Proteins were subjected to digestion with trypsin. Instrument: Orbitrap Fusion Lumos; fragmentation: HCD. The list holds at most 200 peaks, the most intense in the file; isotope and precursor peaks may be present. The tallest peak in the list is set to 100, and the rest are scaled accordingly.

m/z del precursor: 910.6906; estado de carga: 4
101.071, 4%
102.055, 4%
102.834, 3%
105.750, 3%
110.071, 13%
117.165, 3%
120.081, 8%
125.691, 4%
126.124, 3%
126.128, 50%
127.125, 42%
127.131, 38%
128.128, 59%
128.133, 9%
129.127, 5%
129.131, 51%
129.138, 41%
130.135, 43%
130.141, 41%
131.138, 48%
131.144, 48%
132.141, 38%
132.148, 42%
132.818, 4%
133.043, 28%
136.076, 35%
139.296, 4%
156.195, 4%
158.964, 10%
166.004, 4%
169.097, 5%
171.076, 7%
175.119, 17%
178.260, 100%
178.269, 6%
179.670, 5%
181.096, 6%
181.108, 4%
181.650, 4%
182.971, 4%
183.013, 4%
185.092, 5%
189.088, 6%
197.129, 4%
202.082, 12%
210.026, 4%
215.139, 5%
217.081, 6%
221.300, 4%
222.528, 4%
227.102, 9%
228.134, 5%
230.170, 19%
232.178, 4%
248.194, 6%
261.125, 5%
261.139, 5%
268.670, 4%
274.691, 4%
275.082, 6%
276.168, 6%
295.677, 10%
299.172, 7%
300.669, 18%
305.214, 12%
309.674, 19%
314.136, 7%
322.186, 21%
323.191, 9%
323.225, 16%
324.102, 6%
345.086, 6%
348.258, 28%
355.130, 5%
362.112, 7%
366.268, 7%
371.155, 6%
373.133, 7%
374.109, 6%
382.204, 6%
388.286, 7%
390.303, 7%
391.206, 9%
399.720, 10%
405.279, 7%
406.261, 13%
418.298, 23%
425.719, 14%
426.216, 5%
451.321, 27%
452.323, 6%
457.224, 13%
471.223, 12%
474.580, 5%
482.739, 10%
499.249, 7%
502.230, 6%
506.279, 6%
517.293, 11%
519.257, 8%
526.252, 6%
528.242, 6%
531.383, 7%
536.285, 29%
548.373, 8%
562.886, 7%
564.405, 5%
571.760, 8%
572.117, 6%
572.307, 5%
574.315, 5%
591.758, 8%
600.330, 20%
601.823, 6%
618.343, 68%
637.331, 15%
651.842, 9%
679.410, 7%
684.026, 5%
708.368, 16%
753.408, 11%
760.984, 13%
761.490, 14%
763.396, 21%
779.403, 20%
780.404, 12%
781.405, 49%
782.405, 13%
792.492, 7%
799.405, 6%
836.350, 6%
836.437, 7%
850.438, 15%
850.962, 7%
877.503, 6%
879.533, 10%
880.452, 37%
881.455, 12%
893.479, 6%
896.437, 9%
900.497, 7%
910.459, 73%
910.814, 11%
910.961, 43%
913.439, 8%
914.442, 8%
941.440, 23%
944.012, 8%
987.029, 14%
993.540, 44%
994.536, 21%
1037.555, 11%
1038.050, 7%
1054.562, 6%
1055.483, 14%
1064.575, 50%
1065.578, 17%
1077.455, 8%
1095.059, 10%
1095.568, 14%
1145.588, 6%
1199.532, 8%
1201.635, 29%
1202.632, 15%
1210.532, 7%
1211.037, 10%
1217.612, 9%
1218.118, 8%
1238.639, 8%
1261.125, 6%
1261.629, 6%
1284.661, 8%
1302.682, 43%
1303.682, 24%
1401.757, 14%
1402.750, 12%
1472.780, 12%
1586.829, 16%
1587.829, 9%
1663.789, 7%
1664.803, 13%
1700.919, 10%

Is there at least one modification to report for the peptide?
Yes, the following: a TMTpro tag on the N-terminus, oxidation on M1 and carbamidomethylation on C5.

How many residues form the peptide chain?
It contains 31 residues.

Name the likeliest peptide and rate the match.
[TMTpro]-M[Oxidation]ETYC[Carbamidomethyl]NSGSTDTSSVINAVTHALTAATPYTR
Conf.: 99%
Other possibilities: -

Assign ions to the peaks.
* 102.06 = imm. E
* 110.07 = imm. H
* 126.12 = reporter
* 126.13 = reporter
* 127.13 = reporter
* 127.13 = reporter
* 128.13 = reporter
* 128.13 = reporter
* 129.13 = reporter
* 129.13 = reporter
* 129.14 = reporter
* 130.14 = reporter
* 130.14 = reporter
* 131.14 = reporter
* 131.14 = reporter
* 132.14 = reporter
* 132.15 = reporter
* 133.04 = imm. C(cam)
* 136.08 = imm. Y
* 175.12 = y1
* 276.17 = y2
* 299.17 = internal-INA
* 305.21 = whole tag
* 322.19 = internal-HAL
* 323.19 = internal-HAL M+1
* 362.11 = internal-C[Carbamidomethyl]NS
* 517.29 = b2-CH4SO
* 519.26 = y4-NH3
* 536.29 = y4
* 600.33 = y17+++
* 618.34 = b3-CH4SO
* 637.33 = y5
* 651.84 = y12++
* 708.37 = y6
* 779.40 = y7
* 780.40 = y7 M+1
* 781.41 = b4-CH4SO
* 782.41 = b4-CH4SO M+1
* 880.45 = y8
* 881.46 = y8 M+1
* 941.44 = b5-CH4SO
* 987.03 = y19++
* 993.54 = y9
* 994.54 = y9 M+1
* 1037.56 = y20++
* 1038.05 = y20++ M+1
* 1055.48 = b6-CH4SO
* 1064.58 = y10
* 1065.58 = y10 M+1
* 1095.06 = y21++
* 1095.57 = y21++ M+1
* 1145.59 = y22++
* 1199.53 = b8-CH4SO
* 1201.64 = y11
* 1202.63 = y11 M+1
* 1217.61 = y24++
* 1218.12 = y24++ M+1
* 1261.13 = y25++
* 1261.63 = y25++ M+1
* 1284.66 = y12-H2O
* 1302.68 = y12
* 1303.68 = y12 M+1
* 1401.76 = y13
* 1402.75 = y13 M+1
* 1472.78 = y14
* 1586.83 = y15
* 1587.83 = y15 M+1

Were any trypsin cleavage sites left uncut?
None present.

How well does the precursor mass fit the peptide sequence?
The m/z calculates to 910.6861, so the error is +4.9 ppm.

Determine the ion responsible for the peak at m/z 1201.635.
Ion y11 is the peak at m/z 1201.635: the last 11 residues (HALTAATPYTR), charge 1+.

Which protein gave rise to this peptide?
D-beta-hydroxybutyrate dehydrogenase, mitochondrial (Bdh1, Q80XN0), residues 284 to 314.